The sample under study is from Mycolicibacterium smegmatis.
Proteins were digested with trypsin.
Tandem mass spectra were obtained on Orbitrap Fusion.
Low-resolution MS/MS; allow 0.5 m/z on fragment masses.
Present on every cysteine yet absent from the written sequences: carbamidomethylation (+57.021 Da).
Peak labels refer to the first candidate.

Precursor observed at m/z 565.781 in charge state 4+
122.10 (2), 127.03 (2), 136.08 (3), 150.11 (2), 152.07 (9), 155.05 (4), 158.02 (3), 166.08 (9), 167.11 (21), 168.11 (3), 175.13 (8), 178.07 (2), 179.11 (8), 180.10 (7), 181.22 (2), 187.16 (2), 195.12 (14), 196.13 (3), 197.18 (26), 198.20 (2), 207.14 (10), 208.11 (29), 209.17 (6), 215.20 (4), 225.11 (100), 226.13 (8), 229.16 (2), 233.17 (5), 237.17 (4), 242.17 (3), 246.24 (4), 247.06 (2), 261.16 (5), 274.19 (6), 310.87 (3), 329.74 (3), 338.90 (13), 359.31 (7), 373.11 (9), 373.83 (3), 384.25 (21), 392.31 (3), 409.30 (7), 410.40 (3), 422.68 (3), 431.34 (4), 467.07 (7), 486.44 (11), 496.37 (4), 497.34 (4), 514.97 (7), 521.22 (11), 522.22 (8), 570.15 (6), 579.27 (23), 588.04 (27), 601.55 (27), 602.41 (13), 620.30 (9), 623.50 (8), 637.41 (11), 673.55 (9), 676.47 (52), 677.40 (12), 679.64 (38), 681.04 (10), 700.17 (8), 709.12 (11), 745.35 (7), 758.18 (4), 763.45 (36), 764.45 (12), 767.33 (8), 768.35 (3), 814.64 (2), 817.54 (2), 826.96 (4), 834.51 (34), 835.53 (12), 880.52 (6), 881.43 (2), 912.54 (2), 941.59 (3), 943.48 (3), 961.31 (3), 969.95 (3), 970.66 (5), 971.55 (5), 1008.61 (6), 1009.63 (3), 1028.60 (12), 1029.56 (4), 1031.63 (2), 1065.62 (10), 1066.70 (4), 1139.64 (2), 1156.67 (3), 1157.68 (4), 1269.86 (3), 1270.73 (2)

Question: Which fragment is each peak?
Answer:
y1	175.13
y2	246.24
y3	409.30
y5	579.27
y6	676.47
y6 2+	338.90
y7	763.45
y8	834.51
y9 2+	486.44
y10	1028.60
y11	1156.67
y12	1269.86
y13 2+	709.12
y15 2+	826.96
y18 2+	941.59
y20 3+	679.64
b2	225.11
b8	745.35
b8 2+	373.11
b9 2+	422.68
y11-NH3	1139.64
b2-H2O	207.14
b2-NH3	208.11
a2	197.18
Imm-Y	136.08
y6 isotope	677.40
y7 isotope	764.45
y8 isotope	835.53
y10 isotope	1029.56
y12 isotope	1270.73

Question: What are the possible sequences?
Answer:
  SHPGGGDHVFIQGHASPGIYAR | 99%

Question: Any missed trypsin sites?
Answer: Missed cleavages: none.

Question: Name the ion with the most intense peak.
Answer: The ion at m/z 225.11 is b2, corresponding to the first 2 residues (SH), charge 1+.

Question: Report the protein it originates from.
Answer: Pyruvate dehydrogenase E1 component (aceE, A0R0B0), residues 157 to 178.